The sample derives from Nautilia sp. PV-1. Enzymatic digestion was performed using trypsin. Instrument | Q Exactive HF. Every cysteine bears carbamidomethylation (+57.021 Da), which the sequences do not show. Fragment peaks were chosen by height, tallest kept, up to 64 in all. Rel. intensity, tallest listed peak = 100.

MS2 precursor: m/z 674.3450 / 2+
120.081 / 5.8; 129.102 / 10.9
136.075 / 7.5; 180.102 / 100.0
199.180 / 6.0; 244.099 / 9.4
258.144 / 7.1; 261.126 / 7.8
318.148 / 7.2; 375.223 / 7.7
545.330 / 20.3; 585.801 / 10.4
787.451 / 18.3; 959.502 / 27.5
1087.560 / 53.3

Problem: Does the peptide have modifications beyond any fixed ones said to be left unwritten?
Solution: Yes, the peptide carries oxidation on M2.

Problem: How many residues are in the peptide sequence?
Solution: 13 residues long.

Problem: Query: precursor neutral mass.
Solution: 1346.675 Da [(m/z − 1.00728) × 2].

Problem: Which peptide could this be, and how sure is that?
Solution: IM[Oxidation]GAGDIEGLVEK (confidence 0.99)

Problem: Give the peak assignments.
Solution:
1087.560: y11+
959.502: y9+
545.330: y5+
787.451: y7+
129.102: y1-H2O+
261.126: b2+
375.223: y3+
318.148: b3+
258.144: y2-H2O+

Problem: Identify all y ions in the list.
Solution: y3, y5, y7, y9 and y11.

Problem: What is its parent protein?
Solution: Signal recognition particle protein (ffh, B9L6B6, Nautilia profundicola), residues 288 to 300.

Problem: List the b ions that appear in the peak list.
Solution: b2 and b3.